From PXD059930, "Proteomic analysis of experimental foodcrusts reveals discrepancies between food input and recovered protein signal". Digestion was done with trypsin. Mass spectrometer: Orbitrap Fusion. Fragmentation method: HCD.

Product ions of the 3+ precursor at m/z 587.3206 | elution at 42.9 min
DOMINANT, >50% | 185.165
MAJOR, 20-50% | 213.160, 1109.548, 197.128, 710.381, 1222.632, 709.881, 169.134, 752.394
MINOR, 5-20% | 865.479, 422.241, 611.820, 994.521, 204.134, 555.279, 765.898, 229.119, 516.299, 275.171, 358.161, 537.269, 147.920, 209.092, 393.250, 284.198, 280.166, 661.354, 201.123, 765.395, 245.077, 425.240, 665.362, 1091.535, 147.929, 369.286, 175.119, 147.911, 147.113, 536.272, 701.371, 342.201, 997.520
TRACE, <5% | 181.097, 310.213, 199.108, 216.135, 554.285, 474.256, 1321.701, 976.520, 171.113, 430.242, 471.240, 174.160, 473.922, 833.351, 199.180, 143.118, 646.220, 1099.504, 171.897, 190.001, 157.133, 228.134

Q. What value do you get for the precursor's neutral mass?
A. 1758.940 Da [(m/z − 1.00728) × 3].

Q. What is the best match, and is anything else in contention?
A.
1. IVEPVIDELSKDFAGK: firm

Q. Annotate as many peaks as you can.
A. 147.113 [y1], 169.134 [int(PV-CO)], 185.165 [a2], 197.128 [int(PV)], 201.123 [int(LS)], 204.134 [y2], 213.160 [b2], 216.135 [int(SK)], 229.119 [int(VE)], 245.077 [int(DE)], 275.171 [y3], 310.213 [int(PVI)], 342.201 [b3], 358.161 [int(IDE)], 422.241 [y4], 425.240 [int(VEPV)], 537.269 [y5], 554.285 [int(PVIDE)], 555.279 [y10(2+)], 611.820 [y11(2+)], 661.354 [y12(2+)], 665.362 [y6], 701.371 [y13-NH3(2+)], 709.881 [y13(2+)], 710.381 [y13(2+) isotope], 752.394 [y7], 765.395 [y14-H2O(2+)], 865.479 [y8], 976.520 [y9-H2O], 994.521 [y9], 1091.535 [y10-H2O], 1109.548 [y10], 1222.632 [y11], 1321.701 [y12]